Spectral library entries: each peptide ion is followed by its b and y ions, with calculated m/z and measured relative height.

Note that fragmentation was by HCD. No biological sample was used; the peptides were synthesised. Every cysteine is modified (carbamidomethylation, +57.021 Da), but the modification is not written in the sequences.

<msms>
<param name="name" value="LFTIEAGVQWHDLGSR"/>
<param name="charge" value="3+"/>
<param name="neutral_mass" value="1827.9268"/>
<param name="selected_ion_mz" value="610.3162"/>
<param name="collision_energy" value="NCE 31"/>
<MZ>175.119 261.160 319.172 342.675 362.207 432.257 435.714 499.744 547.283 549.278 577.789 613.307 677.829 684.342 734.371 784.894 858.429 870.422 998.480 1097.549 1154.570 1225.607 1354.650</MZ>
<intensity>0.156 0.656 0.146 0.146 0.302 0.479 0.062 0.062 0.469 0.135 0.479 0.854 1.000 0.760 0.375 0.771 0.281 0.729 0.625 0.104 0.344 0.229 0.198</intensity>
<assignment>"y1" "b2" "y3" "y6++" "b3" "y4" "y7++" "y8++" "y5" "y9++" "y10++" "y11++" "y12++" "y6" "y13++" "y14++" "y15++" "y7" "y8" "y9" "y10" "y11" "y12"</assignment>
</msms>

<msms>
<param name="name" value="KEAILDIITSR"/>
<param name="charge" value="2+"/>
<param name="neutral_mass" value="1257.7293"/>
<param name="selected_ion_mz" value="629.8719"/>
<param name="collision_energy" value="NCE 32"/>
<MZ>175.119 258.145 329.182 363.199 442.266 476.283 555.350 589.367 670.377 704.394 817.478 930.562 1001.599 1130.642</MZ>
<intensity>0.080 0.190 0.140 0.080 0.170 0.140 0.080 0.430 0.100 0.490 1.000 0.380 0.980 0.620</intensity>
<assignment>"y1" "b2" "b3" "y3" "b4" "y4" "b5" "y5" "b6" "y6" "y7" "y8" "y9" "y10"</assignment>
</msms>

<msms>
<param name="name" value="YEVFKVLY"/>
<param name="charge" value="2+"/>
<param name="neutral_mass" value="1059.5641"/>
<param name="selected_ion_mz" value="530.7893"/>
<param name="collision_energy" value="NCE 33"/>
<MZ>182.081 293.113 295.165 392.182 394.234 522.329 539.250 667.345 669.397 766.413 768.465 879.497 897.508</MZ>
<intensity>0.460 1.000 0.120 0.130 0.020 0.200 0.040 0.060 0.270 0.200 0.230 0.090 0.090</intensity>
<assignment>"y1" "b2" "y2" "b3" "y3" "y4" "b4" "b5" "y5" "b6" "y6" "b7" "y7"</assignment>
</msms>

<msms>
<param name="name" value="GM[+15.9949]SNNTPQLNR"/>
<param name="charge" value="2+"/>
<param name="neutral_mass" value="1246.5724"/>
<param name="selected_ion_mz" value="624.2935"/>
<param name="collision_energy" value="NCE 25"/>
<MZ>175.119 205.064 289.162 292.096 402.246 406.139 520.182 522.265 530.305 595.783 621.230 627.357 728.405 842.448 846.341 956.491 959.425 1043.523 1073.468</MZ>
<intensity>0.070 0.180 0.190 0.060 0.110 0.040 0.050 0.060 0.030 0.030 0.170 1.000 0.190 0.140 0.020 0.070 0.030 0.210 0.020</intensity>
<assignment>"y1" "b2" "y2" "b3" "y3" "b4" "b5" "y9++" "y4" "y10++" "b6" "y5" "y6" "y7" "b8" "y8" "b9" "y9" "b10"</assignment>
</msms>

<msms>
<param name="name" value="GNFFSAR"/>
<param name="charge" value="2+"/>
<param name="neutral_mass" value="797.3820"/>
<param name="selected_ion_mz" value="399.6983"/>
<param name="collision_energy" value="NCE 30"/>
<MZ>172.072 175.119 240.632 246.156 314.166 319.140 333.188 480.257 627.325</MZ>
<intensity>0.340 0.200 0.010 0.090 0.020 0.050 1.000 0.810 0.560</intensity>
<assignment>"b2" "y1" "y4++" "y2" "y5++" "b3" "y3" "y4" "y5"</assignment>
</msms>

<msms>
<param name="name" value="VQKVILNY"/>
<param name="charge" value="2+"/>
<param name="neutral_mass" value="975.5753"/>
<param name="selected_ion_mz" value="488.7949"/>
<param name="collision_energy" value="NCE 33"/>
<MZ>182.081 228.134 296.124 356.229 409.208 439.261 455.298 568.382 681.466 749.456 795.509 877.514</MZ>
<intensity>1.000 0.673 0.510 0.347 0.122 0.041 0.490 0.612 0.286 0.490 0.061 0.122</intensity>
<assignment>"y1" "b2" "y2" "b3" "y3" "y7++" "b4" "b5" "b6" "y6" "b7" "y7"</assignment>
</msms>

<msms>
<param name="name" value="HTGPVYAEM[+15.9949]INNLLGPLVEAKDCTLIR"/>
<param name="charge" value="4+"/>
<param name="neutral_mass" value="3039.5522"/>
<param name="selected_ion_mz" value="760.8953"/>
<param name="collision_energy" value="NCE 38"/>
<MZ>175.119 201.147 239.114 288.203 296.135 328.164 363.682 401.287 428.203 453.247 488.766 492.257 502.335 553.287 558.263 602.821 655.320 662.365 707.890 726.357 728.848 736.401 777.392 785.390 792.943 849.485 855.400 905.487 906.506 918.459 976.524 1002.435 1105.567 1115.519 1204.635 1317.719 1414.772 1471.794 1584.878</MZ>
<intensity>0.892 0.048 0.603 0.181 0.108 0.108 0.217 0.108 0.157 0.072 0.108 0.819 0.096 0.072 0.048 0.229 0.855 0.795 0.374 0.506 0.060 0.518 0.626 0.060 0.229 0.060 0.603 0.458 0.325 0.036 0.687 0.289 1.000 0.096 0.446 0.157 0.205 0.385 0.096</intensity>
<assignment>"y1" "y3++" "b2" "y2" "b3" "b6++" "b7++" "y3" "b8++" "y7++" "y8++" "b5" "y4" "y9++" "b10++" "y10++" "b6" "y5" "y12++" "b7" "b13++" "y13++" "y6" "b14++" "y14++" "y15++" "b8" "y7" "y16++" "b25+++" "y8" "b9" "y9" "b10" "y10" "y11" "y12" "y13" "y14"</assignment>
</msms>

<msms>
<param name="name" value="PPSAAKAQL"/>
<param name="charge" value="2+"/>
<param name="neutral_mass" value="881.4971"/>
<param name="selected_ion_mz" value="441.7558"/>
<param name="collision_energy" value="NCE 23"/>
<MZ>132.102 195.113 260.160 282.145 331.198 353.182 376.208 393.229 424.219 459.293 530.330 552.314 601.367 623.351 688.399 751.410 785.452</MZ>
<intensity>0.020 0.070 0.030 0.020 0.020 0.010 0.120 1.000 0.070 0.020 0.030 0.070 0.050 0.040 0.170 0.010 0.310</intensity>
<assignment>"y1" "b2" "y2" "b3" "y3" "b4" "b8++" "y8++" "b5" "y4" "y5" "b6" "y6" "b7" "y7" "b8" "y8"</assignment>
</msms>

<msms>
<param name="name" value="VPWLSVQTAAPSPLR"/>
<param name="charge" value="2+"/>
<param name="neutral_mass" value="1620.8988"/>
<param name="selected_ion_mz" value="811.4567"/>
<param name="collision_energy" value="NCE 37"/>
<MZ>175.119 197.128 383.208 385.256 496.292 569.341 640.378 711.415 812.462 940.521 1039.589 1126.621 1239.706 1425.785</MZ>
<intensity>0.190 0.380 0.250 0.080 0.140 0.290 0.220 0.190 0.370 0.590 0.390 1.000 0.570 0.170</intensity>
<assignment>"y1" "b2" "b3" "y3" "b4" "y5" "y6" "y7" "y8" "y9" "y10" "y11" "y12" "y13"</assignment>
</msms>

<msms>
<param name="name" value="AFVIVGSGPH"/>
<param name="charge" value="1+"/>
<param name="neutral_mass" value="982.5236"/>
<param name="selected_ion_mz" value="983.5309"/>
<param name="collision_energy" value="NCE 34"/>
<MZ>156.077 219.113 253.130 310.151 318.181 397.183 431.265 454.204 530.334 553.273 587.355 666.357 765.425 912.494</MZ>
<intensity>0.390 0.610 0.610 0.510 1.000 0.380 0.220 0.800 0.020 0.480 0.020 0.150 0.050 0.010</intensity>
<assignment>"y1" "b2" "y2" "y3" "b3" "y4" "b4" "y5" "b5" "y6" "b6" "y7" "y8" "y9"</assignment>
</msms>

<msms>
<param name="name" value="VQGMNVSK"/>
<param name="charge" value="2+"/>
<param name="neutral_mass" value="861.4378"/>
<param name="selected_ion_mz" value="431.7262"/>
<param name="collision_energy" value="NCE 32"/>
<MZ>147.113 228.134 234.145 285.156 333.213 382.192 447.256 578.297 635.318 763.377</MZ>
<intensity>0.170 0.290 0.400 0.050 0.120 0.030 0.140 0.070 1.000 0.160</intensity>
<assignment>"y1" "b2" "y2" "b3" "y3" "y7++" "y4" "y5" "y6" "y7"</assignment>
</msms>

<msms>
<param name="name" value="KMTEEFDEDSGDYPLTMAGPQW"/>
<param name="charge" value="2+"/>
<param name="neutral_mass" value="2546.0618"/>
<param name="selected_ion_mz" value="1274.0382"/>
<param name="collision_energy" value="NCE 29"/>
<MZ>333.156 430.208 487.230 490.233 558.267 619.276 689.308 766.344 790.355 881.371 1000.492 1010.414 1125.440 1163.555 1384.521 1547.584</MZ>
<intensity>0.160 1.000 0.760 0.040 0.320 0.060 0.250 0.050 0.110 0.100 0.420 0.070 0.120 0.070 0.130 0.100</intensity>
<assignment>"y2" "y3" "y4" "b4" "y5" "b5" "y6" "b6" "y7" "b7" "y9" "b8" "b9" "y10" "b12" "b13"</assignment>
</msms>

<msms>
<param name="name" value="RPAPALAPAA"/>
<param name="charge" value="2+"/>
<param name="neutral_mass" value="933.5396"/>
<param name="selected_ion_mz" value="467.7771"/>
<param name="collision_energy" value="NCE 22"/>
<MZ>258.145 329.182 339.208 387.735 423.253 493.288 606.372 677.409 845.499</MZ>
<intensity>0.710 0.060 0.080 0.150 0.080 0.010 0.110 1.000 0.020</intensity>
<assignment>"y3" "y4" "b7++" "b8++" "b9++" "b5" "b6" "b7" "b9"</assignment>
</msms>